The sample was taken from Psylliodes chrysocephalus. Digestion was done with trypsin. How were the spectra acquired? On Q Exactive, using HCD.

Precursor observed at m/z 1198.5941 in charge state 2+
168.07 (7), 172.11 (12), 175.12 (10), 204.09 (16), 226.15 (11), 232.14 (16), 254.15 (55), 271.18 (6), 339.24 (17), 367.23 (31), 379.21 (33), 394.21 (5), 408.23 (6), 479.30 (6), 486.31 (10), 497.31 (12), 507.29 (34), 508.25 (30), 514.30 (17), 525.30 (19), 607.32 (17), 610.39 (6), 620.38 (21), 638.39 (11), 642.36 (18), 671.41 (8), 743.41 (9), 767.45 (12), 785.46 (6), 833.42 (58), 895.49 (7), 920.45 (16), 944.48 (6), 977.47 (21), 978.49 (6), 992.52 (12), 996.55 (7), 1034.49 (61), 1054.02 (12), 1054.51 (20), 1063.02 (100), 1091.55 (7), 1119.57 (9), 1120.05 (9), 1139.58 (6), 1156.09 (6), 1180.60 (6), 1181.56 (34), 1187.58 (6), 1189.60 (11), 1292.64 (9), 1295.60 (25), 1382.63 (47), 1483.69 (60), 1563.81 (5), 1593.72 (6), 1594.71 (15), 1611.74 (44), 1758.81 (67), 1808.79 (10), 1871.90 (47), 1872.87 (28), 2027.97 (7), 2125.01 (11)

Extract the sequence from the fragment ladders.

Neutral precursor mass: 2395.174 Da, from m/z 1198.5941 at charge 2+.

Starting from water plus a proton (19.018), the y series reads from the C-terminus:
y1 175.12: +156.10 = R
y2 232.14: +57.02 = G
y3 379.21: +147.07 = F
y4 508.25: +129.04 = E
y5 607.32: +99.07 = V
y7 833.42: +226.10 = possibly E + P
y8 920.45: +87.03 = S
y9 977.47: +57.02 = G
y10 1034.49: +57.02 = G
y11 1181.56: +147.07 = F
y12 1295.60: +114.04 = N
y13 1382.63: +87.03 = S
y14 1483.69: +101.06 = T
y15 1611.74: +128.05 = Q
y16 1758.81: +147.07 = F
y17 1871.90: +113.09 = L/I
Going from the last y ion to the whole peptide (MH+): 524.28 = a stretch of undetermined residues

b series (read from the N-terminus; start 1.007, a proton):
b ion 525.30: +524.29 = a stretch of undetermined residues
b ion 638.39: +113.09 = L/I
b ion 785.46: +147.07 = F

These steps get as far as [524.29 Da]LFQTSNFGGS[226.10 Da]VEFGR, leaving the gaps open. Leu and Ile weigh the same, so both are written L.

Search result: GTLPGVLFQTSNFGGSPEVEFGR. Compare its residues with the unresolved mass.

- GTLPGV: calculated 524.296, observed 524.29
- PE: calculated 226.095, observed 226.10
The whole peptide comes to 2395.181 Da, against 2395.174 measured.

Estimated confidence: very high
Labelled peaks: y1 at 175.12 | y2 at 232.14 | y3 at 379.21 | y4 at 508.25 | y5 at 607.32 | y7 at 833.42 | y8 at 920.45 | y9 at 977.47 | y10 at 1034.49 | y11 at 1181.56 | y12 at 1295.60 | y13 at 1382.63 | y14 at 1483.69 | y15 at 1611.74 | y16 at 1758.81 | y17 at 1871.90 | y19 at 2027.97 | y20 at 2125.01 | y20^2+ at 1063.02 | y21^2+ at 1119.57 | b6 at 525.30 | b7 at 638.39 | b8 at 785.46 | y15-18 at 1593.72 | y15-17 at 1594.71 | y20-18^2+ at 1054.02 | y20-17^2+ at 1054.51 | b3-18 at 254.15 | b5-18 at 408.23 | b6-18 at 507.29 | b7-18 at 620.38 | b8-18 at 767.45 | b10-18 at 996.55 | a6 at 497.31 | a7 at 610.39 | precursor-18^2+ at 1189.60 | internal-LPGV at 367.23 | internal-PGVLF at 514.30 | internal-PGVLFQ at 642.36